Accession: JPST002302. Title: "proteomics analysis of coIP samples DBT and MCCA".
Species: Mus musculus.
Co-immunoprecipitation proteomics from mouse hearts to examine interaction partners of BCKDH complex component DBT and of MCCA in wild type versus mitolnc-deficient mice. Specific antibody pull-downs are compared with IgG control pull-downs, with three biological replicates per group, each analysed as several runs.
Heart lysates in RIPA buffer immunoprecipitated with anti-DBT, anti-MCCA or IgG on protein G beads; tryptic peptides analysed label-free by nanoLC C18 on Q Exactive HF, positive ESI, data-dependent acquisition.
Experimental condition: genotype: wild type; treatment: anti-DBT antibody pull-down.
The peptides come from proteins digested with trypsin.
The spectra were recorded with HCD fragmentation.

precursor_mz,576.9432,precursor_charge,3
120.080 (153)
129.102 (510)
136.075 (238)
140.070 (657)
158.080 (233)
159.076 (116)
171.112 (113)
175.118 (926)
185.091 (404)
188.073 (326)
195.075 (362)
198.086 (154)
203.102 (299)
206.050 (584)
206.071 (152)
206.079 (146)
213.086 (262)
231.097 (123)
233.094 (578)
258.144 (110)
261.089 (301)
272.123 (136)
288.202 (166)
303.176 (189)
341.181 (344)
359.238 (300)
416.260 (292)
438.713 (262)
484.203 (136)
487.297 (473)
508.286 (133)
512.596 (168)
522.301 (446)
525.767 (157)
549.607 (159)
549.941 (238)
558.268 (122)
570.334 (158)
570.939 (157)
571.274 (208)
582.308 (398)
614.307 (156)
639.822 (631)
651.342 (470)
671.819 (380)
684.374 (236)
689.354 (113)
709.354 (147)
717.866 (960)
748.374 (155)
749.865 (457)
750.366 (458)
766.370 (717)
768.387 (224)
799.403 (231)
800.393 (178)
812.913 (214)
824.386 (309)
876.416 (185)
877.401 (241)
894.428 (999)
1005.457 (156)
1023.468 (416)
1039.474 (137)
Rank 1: ETGVDLTKDNM(+15.99)ALQR + a sodium ion in place of a proton (+21.982 Da) (site open) (0.90)
Taxon: Mus musculus
Peaks accounted for: y1 (175.118); a2 (203.102); b2-H2O (213.086); b2 (231.097); int. TGV (258.144); int. GVD (272.123); y2 (303.176); y3 (416.260); b5-H2O (484.203); y4 (487.297); y5-CH4SO (570.334); precursor-H2O+++ (570.939); precursor-H2O+++ iso1 (571.274); y10-CH4SO++ (582.308); y10++ (614.307); y11-CH4SO++ (639.822); y11++ (671.819); y6-CH4SO (684.374); y13-CH4SO++ (717.866); y6 (748.374); y13++ (749.865); y13++ iso1 (750.366); y14-CH4SO++ (768.387); y14++ (800.393)